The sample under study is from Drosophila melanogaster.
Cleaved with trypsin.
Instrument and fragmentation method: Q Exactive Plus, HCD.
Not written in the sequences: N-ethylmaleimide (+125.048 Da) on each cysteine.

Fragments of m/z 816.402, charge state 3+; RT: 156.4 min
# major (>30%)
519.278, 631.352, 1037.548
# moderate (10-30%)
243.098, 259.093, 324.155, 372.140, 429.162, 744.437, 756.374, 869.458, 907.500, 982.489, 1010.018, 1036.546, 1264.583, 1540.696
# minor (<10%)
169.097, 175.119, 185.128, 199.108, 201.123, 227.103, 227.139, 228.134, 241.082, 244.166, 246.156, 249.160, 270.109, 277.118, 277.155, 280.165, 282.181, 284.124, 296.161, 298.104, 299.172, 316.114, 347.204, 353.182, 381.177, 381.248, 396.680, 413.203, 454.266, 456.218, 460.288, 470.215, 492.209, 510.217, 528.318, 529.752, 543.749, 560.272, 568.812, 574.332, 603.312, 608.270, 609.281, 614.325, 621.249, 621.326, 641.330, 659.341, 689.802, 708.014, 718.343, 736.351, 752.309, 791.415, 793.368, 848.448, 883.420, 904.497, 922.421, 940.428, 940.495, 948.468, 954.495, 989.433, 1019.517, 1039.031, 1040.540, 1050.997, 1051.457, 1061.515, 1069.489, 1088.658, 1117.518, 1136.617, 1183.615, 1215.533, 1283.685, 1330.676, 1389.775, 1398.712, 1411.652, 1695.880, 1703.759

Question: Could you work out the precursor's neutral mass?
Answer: M = (m/z − 1.00728) × 3 = 2446.184 Da.

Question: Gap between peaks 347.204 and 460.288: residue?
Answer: For a gap of 113.084, the match is leucine or isoleucine (L/I), with residue mass 113.084.

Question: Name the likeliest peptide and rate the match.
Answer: (-17.03)-QTLPEGIEHEFFEYLGNLTAR (prob. 99%)

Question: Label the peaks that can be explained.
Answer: y1 +R (175.119); y2 +A (246.156); y3 +T (347.204); y4 +L (460.288); y5 +N (574.332); y6 +G (631.352); y7 +L (744.437); y8 +Y (907.500); y9 +E (1036.546); y10 +F (1183.615); y11 +F (1330.676); y16++ (948.468); y18++ +PE (1061.515); y18+++ (708.014); b10 (1117.518); b11 +F (1264.583); b12 +F (1411.652); b13 +E (1540.696); b14 +Y (1703.759); b18++ (1050.997); y6-NH3 (614.325); y9-NH3 (1019.517); PEG internal (284.124)